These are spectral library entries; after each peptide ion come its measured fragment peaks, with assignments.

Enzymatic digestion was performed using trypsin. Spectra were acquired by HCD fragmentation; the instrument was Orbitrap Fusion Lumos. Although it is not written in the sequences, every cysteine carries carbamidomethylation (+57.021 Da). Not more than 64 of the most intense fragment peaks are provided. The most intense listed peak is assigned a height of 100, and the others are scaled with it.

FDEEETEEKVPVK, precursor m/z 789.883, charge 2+
m/z:120.081 | rel:51 | annotation:imm F / m/z:126.055 | rel:10 /
m/z:129.103 | rel:33 | annotation:y(1)-H2O / m/z:130.087 | rel:18 | annotation:y(1)-NH3 /
m/z:136.076 | rel:8 / m/z:138.055 | rel:15 /
m/z:147.113 | rel:39 | annotation:y(1) / m/z:169.134 | rel:19 | annotation:int(VP-CO) /
m/z:175.119 | rel:12 / m/z:197.129 | rel:16 | annotation:int(VP) /
m/z:204.087 | rel:11 / m/z:213.088 | rel:8 | annotation:int(ET-H2O) /
m/z:214.119 | rel:6 / m/z:217.083 | rel:7 | annotation:int(DE-CO) /
m/z:217.098 | rel:15 / m/z:231.098 | rel:14 | annotation:int(ET) /
m/z:235.108 | rel:30 | annotation:a(2) / m/z:240.135 | rel:10 | annotation:int(EK-H2O) /
m/z:241.082 | rel:15 | annotation:int(EE-H2O) / m/z:245.078 | rel:22 | annotation:int(DE) /
m/z:246.182 | rel:13 | annotation:y(2) / m/z:258.146 | rel:8 | annotation:int(EK) /
m/z:259.093 | rel:24 | annotation:int(EE) / m/z:263.103 | rel:60 | annotation:b(2) /
m/z:342.130 | rel:8 | annotation:int(EET-H2O) / m/z:343.235 | rel:100 | annotation:y(3) /
m/z:360.140 | rel:11 | annotation:int(EET) / m/z:374.117 | rel:12 | annotation:int(DEE) /
m/z:388.135 | rel:6 | annotation:int(EEE) / m/z:392.146 | rel:25 | annotation:b(3) /
m/z:402.200 | rel:7 / m/z:442.304 | rel:19 | annotation:y(4) /
m/z:453.162 | rel:6 / m/z:471.173 | rel:8 /
m/z:483.258 | rel:6 / m/z:486.257 | rel:6 | annotation:int(EEKV) /
m/z:488.236 | rel:8 | annotation:int(TEEK) / m/z:489.183 | rel:7 | annotation:int(EEET) /
m/z:501.268 | rel:11 / m/z:503.168 | rel:6 /
m/z:521.189 | rel:11 | annotation:b(4) / m/z:569.295 | rel:6 /
m/z:570.399 | rel:10 | annotation:y(5) / m/z:578.275 | rel:6 /
m/z:587.305 | rel:21 / m/z:650.234 | rel:6 | annotation:b(5) /
m/z:698.337 | rel:10 / m/z:699.442 | rel:12 | annotation:y(6) /
m/z:716.348 | rel:21 | annotation:y(12)^2 / m/z:827.381 | rel:8 /
m/z:828.485 | rel:13 | annotation:y(7) / m/z:845.390 | rel:13 /
m/z:862.308 | rel:6 | annotation:b(7)-H2O / m/z:929.533 | rel:27 | annotation:y(8) /
m/z:956.423 | rel:8 / m/z:974.435 | rel:10 /
m/z:1018.483 | rel:12 / m/z:1032.499 | rel:18 /
m/z:1058.576 | rel:17 | annotation:y(9) / m/z:1089.462 | rel:8 /
m/z:1187.624 | rel:10 | annotation:y(10) / m/z:1218.518 | rel:7 | annotation:b(10)-H2O /
m/z:1236.529 | rel:16 | annotation:b(10) / m/z:1316.662 | rel:6 | annotation:y(11)
Est. probability: 0.99

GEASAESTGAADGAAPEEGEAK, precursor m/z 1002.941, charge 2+
m/z:126.055 | rel:12 / m/z:127.039 | rel:10 /
m/z:138.055 | rel:34 / m/z:145.050 | rel:12 /
m/z:163.061 | rel:17 / m/z:168.066 | rel:20 /
m/z:178.176 | rel:8 / m/z:186.076 | rel:20 /
m/z:204.087 | rel:100 / m/z:218.150 | rel:5 | annotation:y(2) /
m/z:366.140 | rel:45 / m/z:404.215 | rel:6 | annotation:y(4) /
m/z:527.210 | rel:5 | annotation:b(6)-H2O / m/z:528.192 | rel:8 /
m/z:533.258 | rel:4 | annotation:y(5) / m/z:545.221 | rel:8 | annotation:b(6) /
m/z:632.253 | rel:6 | annotation:b(7) / m/z:690.244 | rel:4 /
m/z:715.292 | rel:5 | annotation:b(8)-H2O / m/z:733.300 | rel:8 | annotation:b(8) /
m/z:759.354 | rel:64 | annotation:y(7) / m/z:790.327 | rel:4 | annotation:b(9) /
m/z:830.391 | rel:28 | annotation:y(8) / m/z:843.350 | rel:7 | annotation:b(10)-H2O /
m/z:861.360 | rel:11 | annotation:b(10) / m/z:901.431 | rel:5 | annotation:y(9) /
m/z:909.909 | rel:5 | annotation:y(20)^2 / m/z:932.396 | rel:9 | annotation:b(11) /
m/z:953.381 | rel:4 / m/z:958.450 | rel:21 | annotation:y(10) /
m/z:970.102 | rel:16 / m/z:970.436 | rel:28 /
m/z:970.770 | rel:18 / m/z:984.926 | rel:9 /
m/z:988.900 | rel:13 / m/z:991.498 | rel:11 /
m/z:993.379 | rel:7 / m/z:993.499 | rel:12 /
m/z:993.944 | rel:17 / m/z:996.430 | rel:4 /
m/z:996.752 | rel:4 / m/z:996.922 | rel:6 /
m/z:997.422 | rel:10 / m/z:997.903 | rel:67 /
m/z:1047.424 | rel:11 | annotation:b(12) / m/z:1073.476 | rel:22 | annotation:y(11) /
m/z:1099.445 | rel:17 / m/z:1144.514 | rel:26 | annotation:y(12) /
m/z:1157.464 | rel:5 | annotation:b(14)-H2O / m/z:1175.484 | rel:13 | annotation:b(14) /
m/z:1180.471 | rel:16 / m/z:1210.495 | rel:4 /
m/z:1215.552 | rel:10 | annotation:y(13) / m/z:1228.511 | rel:9 | annotation:b(15)-H2O /
m/z:1246.519 | rel:33 | annotation:b(15) / m/z:1261.496 | rel:16 /
m/z:1272.572 | rel:30 | annotation:y(14) / m/z:1320.581 | rel:10 /
m/z:1342.527 | rel:5 / m/z:1373.621 | rel:16 | annotation:y(15) /
m/z:1401.605 | rel:17 / m/z:1460.652 | rel:22 | annotation:y(16) /
m/z:1589.693 | rel:10 | annotation:y(17) / m/z:1994.794 | rel:5
Est. probability: 0.99